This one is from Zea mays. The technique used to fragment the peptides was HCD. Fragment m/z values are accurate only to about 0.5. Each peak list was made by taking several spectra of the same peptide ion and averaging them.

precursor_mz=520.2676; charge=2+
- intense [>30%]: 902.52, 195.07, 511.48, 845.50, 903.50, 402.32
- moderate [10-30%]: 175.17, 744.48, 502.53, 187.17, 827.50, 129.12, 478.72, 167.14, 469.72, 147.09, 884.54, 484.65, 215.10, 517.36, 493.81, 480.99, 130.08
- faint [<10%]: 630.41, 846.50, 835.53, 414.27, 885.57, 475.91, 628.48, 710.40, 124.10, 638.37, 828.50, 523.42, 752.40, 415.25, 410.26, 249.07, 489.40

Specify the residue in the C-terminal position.
It is arginine (R).

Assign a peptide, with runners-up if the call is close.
{"HGTNLDNIR": "99%"}

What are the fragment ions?
167.14: a2, 175.17: y1, 195.07: b2, 402.32: y3, 410.26: b4, 414.27: y7-H2O(2+), 511.48: prec-H2O(2+), 517.36: y4, 523.42: b5, 630.41: y5, 638.37: b6, 744.48: y6, 752.40: b7, 827.50: y7-H2O, 845.50: y7, 846.50: y7 iso1, 884.54: y8-H2O, 902.52: y8, 903.50: y8 iso1